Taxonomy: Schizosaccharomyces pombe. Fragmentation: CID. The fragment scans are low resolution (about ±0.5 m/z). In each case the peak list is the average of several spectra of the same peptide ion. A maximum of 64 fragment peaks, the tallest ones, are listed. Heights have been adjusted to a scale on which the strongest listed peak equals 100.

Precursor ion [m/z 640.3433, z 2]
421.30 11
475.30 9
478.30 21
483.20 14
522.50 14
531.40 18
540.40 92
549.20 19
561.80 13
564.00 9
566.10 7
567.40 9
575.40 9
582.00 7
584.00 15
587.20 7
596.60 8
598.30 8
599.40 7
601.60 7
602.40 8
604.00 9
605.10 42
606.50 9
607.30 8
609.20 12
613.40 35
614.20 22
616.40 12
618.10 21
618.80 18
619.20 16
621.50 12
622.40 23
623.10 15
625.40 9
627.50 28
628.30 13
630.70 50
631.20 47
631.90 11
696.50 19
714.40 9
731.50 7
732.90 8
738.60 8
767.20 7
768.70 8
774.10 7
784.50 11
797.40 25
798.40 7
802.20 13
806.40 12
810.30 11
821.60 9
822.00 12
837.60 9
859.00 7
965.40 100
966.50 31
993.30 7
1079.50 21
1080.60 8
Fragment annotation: 421.30 is y3+; 478.30 is y4+; 549.20 is y5+; 696.50 is y6+; 797.40 is y7+; 965.40 is y9+; 1079.50 is y10+; 540.40 is y10++; 483.20 is b5+; 731.50 is b7+; 802.20 is b8+; 566.10 is b6-H2O+; 631.20 is precursor-H2O++; 798.40 is y7+ isotope; 966.50 is y9+ isotope; 1080.60 is y10+ isotope
Proposed sequence: SLNPATFAGFVR (confidence 99%)
Calculated monoisotopic mass: 1278.6721 Da; Intensity explained: 41%; Cleavages seen: 7 of 11; Organism: Schizosaccharomyces pombe; Residues the ladder does not order: S1-L2, P4-A5, F10-R12